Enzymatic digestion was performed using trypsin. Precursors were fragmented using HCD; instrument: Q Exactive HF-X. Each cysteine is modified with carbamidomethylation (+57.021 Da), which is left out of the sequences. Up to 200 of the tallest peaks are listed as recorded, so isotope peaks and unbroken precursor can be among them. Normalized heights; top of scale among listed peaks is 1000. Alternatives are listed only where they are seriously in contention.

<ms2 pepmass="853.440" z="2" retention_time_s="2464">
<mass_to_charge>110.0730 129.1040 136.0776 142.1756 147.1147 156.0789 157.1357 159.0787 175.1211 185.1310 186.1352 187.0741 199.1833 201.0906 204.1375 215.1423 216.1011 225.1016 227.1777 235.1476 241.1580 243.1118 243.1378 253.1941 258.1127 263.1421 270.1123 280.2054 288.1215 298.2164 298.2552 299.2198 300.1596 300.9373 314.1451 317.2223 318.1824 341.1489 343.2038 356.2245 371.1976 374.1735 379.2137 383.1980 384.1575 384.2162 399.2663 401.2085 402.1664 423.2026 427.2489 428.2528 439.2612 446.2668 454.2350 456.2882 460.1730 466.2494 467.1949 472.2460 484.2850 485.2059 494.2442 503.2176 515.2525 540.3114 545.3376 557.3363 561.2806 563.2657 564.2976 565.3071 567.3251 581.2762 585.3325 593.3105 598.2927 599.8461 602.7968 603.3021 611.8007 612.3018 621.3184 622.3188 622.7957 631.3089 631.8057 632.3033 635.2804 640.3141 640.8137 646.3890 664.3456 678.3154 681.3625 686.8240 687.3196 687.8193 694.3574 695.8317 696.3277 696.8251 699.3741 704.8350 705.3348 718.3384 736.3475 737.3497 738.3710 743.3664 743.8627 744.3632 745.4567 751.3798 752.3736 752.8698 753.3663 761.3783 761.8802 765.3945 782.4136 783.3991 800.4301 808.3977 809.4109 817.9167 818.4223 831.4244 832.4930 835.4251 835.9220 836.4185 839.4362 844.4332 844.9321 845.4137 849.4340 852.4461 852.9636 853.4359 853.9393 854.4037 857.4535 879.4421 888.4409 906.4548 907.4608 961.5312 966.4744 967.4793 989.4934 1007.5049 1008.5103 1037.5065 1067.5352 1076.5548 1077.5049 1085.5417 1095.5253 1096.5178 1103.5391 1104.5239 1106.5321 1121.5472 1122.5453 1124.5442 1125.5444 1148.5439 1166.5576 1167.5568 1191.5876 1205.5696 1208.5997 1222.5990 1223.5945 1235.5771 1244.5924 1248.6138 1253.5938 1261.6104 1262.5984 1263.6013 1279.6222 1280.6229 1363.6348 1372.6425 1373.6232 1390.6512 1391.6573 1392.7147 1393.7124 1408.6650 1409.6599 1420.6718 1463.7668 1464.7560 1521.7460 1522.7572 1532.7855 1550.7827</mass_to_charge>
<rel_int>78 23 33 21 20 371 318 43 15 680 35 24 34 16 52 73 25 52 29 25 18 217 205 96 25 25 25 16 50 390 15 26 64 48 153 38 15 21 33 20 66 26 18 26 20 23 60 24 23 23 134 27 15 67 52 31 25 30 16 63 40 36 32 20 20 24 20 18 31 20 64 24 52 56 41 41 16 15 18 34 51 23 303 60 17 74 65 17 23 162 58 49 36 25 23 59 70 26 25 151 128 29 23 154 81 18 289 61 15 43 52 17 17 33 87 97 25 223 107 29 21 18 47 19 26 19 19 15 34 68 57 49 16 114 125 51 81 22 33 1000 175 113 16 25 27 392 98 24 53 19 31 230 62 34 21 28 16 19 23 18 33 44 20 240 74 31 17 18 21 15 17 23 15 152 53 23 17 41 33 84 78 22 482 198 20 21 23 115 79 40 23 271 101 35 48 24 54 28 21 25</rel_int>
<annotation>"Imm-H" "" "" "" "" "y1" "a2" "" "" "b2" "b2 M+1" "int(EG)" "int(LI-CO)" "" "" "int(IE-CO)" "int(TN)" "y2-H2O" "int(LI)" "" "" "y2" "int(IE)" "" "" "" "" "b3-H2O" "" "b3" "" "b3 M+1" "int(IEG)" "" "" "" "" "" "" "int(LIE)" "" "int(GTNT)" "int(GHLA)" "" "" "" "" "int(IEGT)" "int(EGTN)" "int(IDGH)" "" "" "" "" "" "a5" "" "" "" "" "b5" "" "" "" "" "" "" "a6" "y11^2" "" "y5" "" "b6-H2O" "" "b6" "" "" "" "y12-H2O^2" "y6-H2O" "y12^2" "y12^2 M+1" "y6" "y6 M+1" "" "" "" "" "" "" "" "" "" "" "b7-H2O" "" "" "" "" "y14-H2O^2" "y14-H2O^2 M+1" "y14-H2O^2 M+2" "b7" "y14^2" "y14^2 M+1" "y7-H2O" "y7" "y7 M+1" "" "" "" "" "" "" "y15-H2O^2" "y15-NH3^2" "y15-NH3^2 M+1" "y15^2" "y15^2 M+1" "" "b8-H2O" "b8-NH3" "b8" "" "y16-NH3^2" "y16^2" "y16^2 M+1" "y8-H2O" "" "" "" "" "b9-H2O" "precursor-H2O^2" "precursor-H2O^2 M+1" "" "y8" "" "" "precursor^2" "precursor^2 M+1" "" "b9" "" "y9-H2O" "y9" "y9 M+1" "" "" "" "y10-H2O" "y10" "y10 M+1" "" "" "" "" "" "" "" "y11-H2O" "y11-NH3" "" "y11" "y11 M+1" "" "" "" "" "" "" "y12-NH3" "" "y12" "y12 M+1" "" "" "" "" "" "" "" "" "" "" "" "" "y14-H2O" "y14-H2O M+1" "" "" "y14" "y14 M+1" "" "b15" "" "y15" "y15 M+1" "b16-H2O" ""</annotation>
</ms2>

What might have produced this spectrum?
ALIEGTNTGIDGHLASH (prob. 0.99)
Probably co-isolated: TGEGDGDDESVTVELGK, charge 2, m/z 854.39; its peaks: 147.1147 y1, 159.0787 b2, 204.1375 y2, 288.1215 b3, 317.2223 y3, 446.2668 y4, 460.1730 b5, 545.3376 y5, 646.3890 y6, 745.4567 y7, 832.4930 y8, 961.5312 y9, 1076.5548 y10, 1191.5876 y11, 1248.6138 y12, 1363.6348 y13, 1420.6718 y14